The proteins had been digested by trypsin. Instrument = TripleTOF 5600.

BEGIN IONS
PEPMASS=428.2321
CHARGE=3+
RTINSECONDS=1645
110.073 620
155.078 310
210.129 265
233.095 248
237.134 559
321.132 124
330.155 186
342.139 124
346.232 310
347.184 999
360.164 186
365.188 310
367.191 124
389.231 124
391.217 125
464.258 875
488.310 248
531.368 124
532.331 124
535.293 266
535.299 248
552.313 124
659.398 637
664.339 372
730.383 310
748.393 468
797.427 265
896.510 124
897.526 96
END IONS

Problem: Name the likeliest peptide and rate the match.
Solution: HVQVAEMVIEK, probability 0.99

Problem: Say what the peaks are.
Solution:
110.073 Imm-H
237.134 b2
347.184 b3-H2O
365.188 b3
464.258 b4
488.310 y4
535.299 b5
664.339 b6
730.383 y6-H2O
748.393 y6